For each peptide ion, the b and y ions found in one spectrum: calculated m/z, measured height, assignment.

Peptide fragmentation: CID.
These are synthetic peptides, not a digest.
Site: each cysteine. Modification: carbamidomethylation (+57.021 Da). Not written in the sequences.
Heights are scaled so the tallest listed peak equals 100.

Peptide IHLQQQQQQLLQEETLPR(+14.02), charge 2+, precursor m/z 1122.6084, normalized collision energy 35
	999.55 <100> y8
	886.46 <97> y7
	1358.75 <84> b11
	1496.81 <70> y12
	1066.07 <68> y17^2+
	1240.69 <68> y10
	758.40 <66> y6
	1245.67 <64> b10
	1112.63 <58> y9
	876.47 <56> b7
	1959.03 <54> b16
	629.36 <51> y5
	1624.87 <51> y13
	1486.81 <49> b12
	1368.75 <47> y11
	1004.53 <43> b8
	1752.92 <41> y14
	997.54 <37> y16^2+
	500.32 <36> y4
	1880.98 <29> y15
	1744.90 <25> b14
	1615.86 <24> b13
	620.35 <22> b5
	748.41 <20> b6
	1132.59 <19> b9
	364.23 <18> b3
	1994.07 <18> y16
	399.27 <14> y3
	492.29 <10> b4
	940.99 <10> y15^2+
	1845.95 <9> b15
	876.97 <8> y14^2+
	980.02 <6> b16^2+
	923.48 <5> b15^2+
	1028.54 <5> b17^2+
	679.88 <4> b11^2+
	812.94 <3> y13^2+
	684.88 <2> y11^2+
	743.91 <2> b12^2+
	808.43 <1> b13^2+

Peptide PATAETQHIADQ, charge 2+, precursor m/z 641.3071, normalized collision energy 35
	568.27 <100> b11^2+
	1020.51 <43> b10
	949.47 <38> b9
	1135.54 <30> b11
	812.39 <24> y7
	1113.52 <21> y10
	583.28 <20> y5
	836.39 <18> b8
	262.10 <17> y2
	510.76 <14> b10^2+
	941.43 <14> y8
	470.22 <13> b5
	475.24 <11> b9^2+
	1012.47 <10> y9
	333.14 <9> y3
	446.22 <9> y4
	699.33 <9> b7
	418.70 <7> b8^2+
	270.14 <6> b3
	341.18 <5> b4
	557.26 <5> y10^2+
	711.34 <5> y6
	571.27 <4> b6
	1184.55 <4> y11
	471.22 <3> y8^2+
	592.78 <3> y11^2+
	506.74 <2> y9^2+

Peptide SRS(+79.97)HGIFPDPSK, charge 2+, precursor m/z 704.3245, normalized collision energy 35
	331.20 <100> y3
	1077.45 <69> b9
	690.35 <35> y6
	543.28 <24> y5
	548.20 <21> b4
	539.23 <14> b9^2+
	865.37 <13> b7
	582.76 <11> y10^2+
	660.81 <10> y11^2+
	234.14 <8> y2
	997.51 <7> y9
	631.27 <6> b11^2+
	499.26 <5> y9^2+
	718.30 <5> b6
	860.45 <5> y8
	345.68 <3> y6^2+
	411.14 <3> b3
	446.22 <3> y4
	587.76 <3> b10^2+
	605.22 <3> b5
	433.19 <2> b7^2+
	803.43 <2> y7
	962.42 <2> b8
	1164.51 <2> y10
	244.14 <1> b2
	359.66 <1> b6^2+

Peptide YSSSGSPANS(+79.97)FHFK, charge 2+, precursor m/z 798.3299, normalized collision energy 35
	1027.44 <100> y8
	673.28 <31> y12^2+
	930.39 <20> y7
	629.77 <18> y11^2+
	745.31 <17> y5
	431.24 <14> y3
	578.31 <13> y4
	716.80 <13> y13^2+
	1171.49 <13> y10
	294.18 <12> y2
	514.22 <12> y8^2+
	569.22 <10> b6
	859.35 <10> y6
	586.25 <8> y10^2+
	1114.47 <8> y9
	1302.48 <7> b12
	725.28 <6> b13^2+
	737.31 <6> b8
	851.35 <5> b9
	1258.53 <5> y11
	1449.55 <5> b13
	557.74 <4> y9^2+
	651.74 <4> b12^2+
	666.27 <4> b7
	251.10 <3> b2
	425.17 <3> b4
	465.70 <3> y7^2+
	482.19 <3> b5
	1345.56 <2> y12
	1018.35 <1> b10
	1165.42 <1> b11

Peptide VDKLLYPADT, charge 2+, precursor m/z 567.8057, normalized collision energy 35
	732.43 <100> b6
	403.18 <90> y4
	508.28 <31> b9^2+
	456.28 <7> b4
	1015.55 <7> b9
	900.52 <6> b8
	792.41 <5> y7
	343.20 <4> b3
	518.27 <4> y9^2+
	679.33 <4> y6
	920.51 <4> y8
	235.09 <3> y2
	450.76 <2> b8^2+
	215.10 <1> b2
	366.72 <1> b6^2+
	829.48 <1> b7

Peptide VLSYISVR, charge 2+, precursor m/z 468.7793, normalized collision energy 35
	724.40 <100> y6
	213.16 <27> b2
	361.22 <11> y3
	637.37 <9> y5
	474.30 <7> y4
	300.19 <6> b3
	576.34 <6> b5
	274.19 <3> y2
	362.70 <3> y6^2+
	837.48 <2> y7
	175.12 <1> y1
	663.37 <1> b6

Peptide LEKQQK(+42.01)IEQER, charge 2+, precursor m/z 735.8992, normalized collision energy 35
	614.84 <100> y9^2+
	1100.57 <51> y8
	972.51 <41> y7
	561.26 <33> y4
	674.35 <32> y5
	844.45 <25> y6
	499.29 <18> b4
	432.22 <17> y3
	910.54 <17> b7
	1039.58 <16> b8
	797.45 <15> b6
	679.36 <13> y10^2+
	627.35 <10> b5
	1296.68 <9> b10
	1167.64 <6> b9
	1228.66 <6> y9
	371.23 <4> b3
	304.16 <3> y2
	399.23 <3> b6^2+
	243.13 <2> b2
	550.79 <2> y8^2+

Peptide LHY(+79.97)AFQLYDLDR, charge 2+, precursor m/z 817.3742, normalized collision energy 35
	794.40 <100> y6
	760.83 <89> y11^2+
	1383.60 <72> y10
	535.27 <42> y8^2+
	681.32 <36> y5
	953.43 <35> b7
	922.46 <34> y7
	1140.57 <32> y9
	840.34 <31> b6
	712.29 <30> b5
	1069.53 <29> y8
	494.18 <26> b3
	1116.49 <25> b8
	1231.52 <25> b9
	518.26 <23> y4
	565.22 <20> b4
	403.23 <18> y3
	672.80 <17> b10^2+
	616.26 <15> b9^2+
	1459.63 <14> b11
	730.32 <11> b11^2+
	251.15 <10> b2
	558.75 <10> b8^2+
	570.79 <8> y9^2+
	1344.60 <8> b10
	397.71 <7> y6^2+
	692.30 <5> y10^2+
	461.74 <3> y7^2+
	290.15 <1> y2

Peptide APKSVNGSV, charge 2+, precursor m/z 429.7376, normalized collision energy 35
	394.22 <100> y8^2+
	741.39 <40> b8
	371.20 <29> b8^2+
	654.36 <29> b7
	690.38 <29> y7
	597.34 <27> b6
	483.29 <21> b5
	205.12 <20> y2
	376.18 <14> y4
	562.28 <14> y6
	262.14 <12> y3
	297.19 <12> b3
	169.10 <8> b2
	327.68 <4> b7^2+
	384.22 <3> b4
	787.43 <3> y8
	345.69 <2> y7^2+
	299.17 <1> b6^2+
	475.25 <1> y5